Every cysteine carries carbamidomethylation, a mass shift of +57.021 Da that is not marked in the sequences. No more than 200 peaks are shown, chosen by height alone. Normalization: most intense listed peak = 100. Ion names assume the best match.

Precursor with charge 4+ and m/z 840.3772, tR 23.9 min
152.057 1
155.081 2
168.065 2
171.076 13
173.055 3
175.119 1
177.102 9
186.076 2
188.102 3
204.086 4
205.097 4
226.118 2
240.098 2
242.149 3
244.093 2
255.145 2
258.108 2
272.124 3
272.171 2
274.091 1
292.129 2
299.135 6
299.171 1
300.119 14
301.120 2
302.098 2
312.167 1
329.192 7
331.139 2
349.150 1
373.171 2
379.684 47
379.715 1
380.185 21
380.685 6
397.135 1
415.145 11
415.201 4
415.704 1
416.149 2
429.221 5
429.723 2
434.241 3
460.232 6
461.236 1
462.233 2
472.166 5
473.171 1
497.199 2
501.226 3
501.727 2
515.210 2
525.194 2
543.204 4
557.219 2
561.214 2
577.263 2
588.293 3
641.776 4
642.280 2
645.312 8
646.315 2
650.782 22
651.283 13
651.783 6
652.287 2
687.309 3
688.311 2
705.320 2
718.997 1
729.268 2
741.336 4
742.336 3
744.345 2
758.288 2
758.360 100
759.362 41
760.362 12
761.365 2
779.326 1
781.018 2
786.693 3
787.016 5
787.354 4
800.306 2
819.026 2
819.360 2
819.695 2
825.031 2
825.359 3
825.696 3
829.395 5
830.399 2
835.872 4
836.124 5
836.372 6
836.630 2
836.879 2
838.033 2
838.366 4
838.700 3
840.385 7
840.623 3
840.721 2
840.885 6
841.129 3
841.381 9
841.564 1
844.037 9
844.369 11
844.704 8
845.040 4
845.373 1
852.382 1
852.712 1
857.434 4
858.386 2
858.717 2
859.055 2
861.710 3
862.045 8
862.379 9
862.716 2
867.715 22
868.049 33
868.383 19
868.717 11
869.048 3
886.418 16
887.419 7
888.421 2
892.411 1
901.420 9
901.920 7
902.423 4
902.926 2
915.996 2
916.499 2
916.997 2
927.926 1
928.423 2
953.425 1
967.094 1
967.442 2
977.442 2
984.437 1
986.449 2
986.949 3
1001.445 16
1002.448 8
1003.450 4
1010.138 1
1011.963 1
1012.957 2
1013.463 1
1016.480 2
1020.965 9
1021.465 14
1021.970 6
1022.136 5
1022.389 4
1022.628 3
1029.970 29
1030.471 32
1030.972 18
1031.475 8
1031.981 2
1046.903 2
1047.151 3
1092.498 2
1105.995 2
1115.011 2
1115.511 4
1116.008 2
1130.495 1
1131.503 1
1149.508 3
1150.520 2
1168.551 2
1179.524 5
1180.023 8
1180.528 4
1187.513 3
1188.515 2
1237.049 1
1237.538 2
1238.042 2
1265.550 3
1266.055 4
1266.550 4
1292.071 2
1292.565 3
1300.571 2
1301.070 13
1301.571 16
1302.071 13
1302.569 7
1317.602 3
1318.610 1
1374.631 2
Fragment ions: y1 +R at 175.119, y2 +P at 272.171, y3 +G at 329.192, y4 +M at 460.232, y5 +Q at 588.293, y6 +G at 645.312, b2 +GF at 205.097, b3 +S at 292.129, b4 +G at 349.150, b5 +L at 462.233, b6 +D at 577.263, b8 +GA at 705.320, b26++ at 1187.513, b32+++ at 967.094, y2-NH3 at 255.145, y3-NH3 at 312.167, b4-H2O at 331.139, b8-H2O at 687.309, b13-H2O at 1115.511, a2 at 177.102, a5 at 434.241, parent-H2O++++ at 835.872, parent-NH3++++ at 836.124, y4 M+1 at 461.236, y6 M+1 at 646.315, b8-H2O M+1 at 688.311, parent-NH3++++ M+1 at 836.372
Plausible peptides:
* GFSGLDGAKGDAGPAGPKGEPGS(ph)PGEN(deam)GAPGQMGPR - about even
* GFSGLDGAKGDAGPAGPKGEPGS(ph)PGENGAPGQMGPR as its M+1 isotope - about even
Either deamidation, or the instrument picked a heavier isotope.

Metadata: Peptides were produced with trypsin as the protease. Which fragmentation method? HCD.